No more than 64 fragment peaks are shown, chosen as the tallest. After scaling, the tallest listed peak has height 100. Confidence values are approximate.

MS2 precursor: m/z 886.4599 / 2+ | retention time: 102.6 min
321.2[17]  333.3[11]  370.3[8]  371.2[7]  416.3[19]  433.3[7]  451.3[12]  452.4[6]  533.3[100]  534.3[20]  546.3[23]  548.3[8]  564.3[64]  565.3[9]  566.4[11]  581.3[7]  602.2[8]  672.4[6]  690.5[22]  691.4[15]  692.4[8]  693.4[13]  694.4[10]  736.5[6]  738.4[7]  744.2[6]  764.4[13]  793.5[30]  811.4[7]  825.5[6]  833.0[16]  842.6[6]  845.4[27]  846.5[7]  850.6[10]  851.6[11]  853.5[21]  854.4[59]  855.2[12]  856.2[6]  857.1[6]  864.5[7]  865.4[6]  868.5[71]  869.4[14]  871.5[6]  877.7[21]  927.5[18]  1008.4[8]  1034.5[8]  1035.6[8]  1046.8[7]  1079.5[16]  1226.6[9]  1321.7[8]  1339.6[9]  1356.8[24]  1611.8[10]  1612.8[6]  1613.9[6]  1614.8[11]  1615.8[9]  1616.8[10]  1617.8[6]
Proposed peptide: (tmtpro)-QLFAYPGC(cam)DAGIR (secure)
Modified residues: a TMTpro tag on the N-terminus and carbamidomethylation on C8
Mass error: +0.3 ppm
Explained intensity: 24%
Protein: Lipopolysaccharide-responsive and beige-like anchor protein (LRBA, P50851)
Residues: 2813-2825
Taxon: Homo sapiens
Observed mass: 1770.905 Da
Residues whose order the peaks leave open: P6-D9, A10-R13
Peak annotations: y8 (845.4) | b9 (1356.8) | b2 (546.3) | prec-H2O++ (877.7) | y4 (416.3) | b5 (927.5) | y10 (1079.5) | b3 (693.4) | b4 (764.4) | y11 (1226.6) | y12 (1339.6) | y9 (1008.4) | y12-H2O (1321.7) | b1 (433.3) | y8 M+1 (846.5) | a4 (736.5)

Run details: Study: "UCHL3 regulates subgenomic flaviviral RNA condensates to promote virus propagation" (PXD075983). Taxon: Homo sapiens. The study asks which host proteins associate with Zika virus subgenomic flaviviral RNA (sfRNA) during infection. HEK293 cells expressing a BoxB-tagged sfRNA or a control RNA motif together with the BASU biotin ligase were infected with Zika virus or mock-infected, and biotinylated proteins were captured on streptavidin and quantified by isobaric-labelled LC-MS/MS. Recorded for this sample: strain: HEK293; material: streptavidin pulldown of cell lysate; extract: biotinylated proteins (BASU proximity labelling, streptavidin enrichment); mixed conditions: ZIKV sfRNA-BoxB or control RNA motif, Zika virus or mock infection. Enzyme used for proteolysis: trypsin. Fragmentation: CID; instrument: Q Exactive HF. Expect fragment mass errors of up to 0.5 m/z.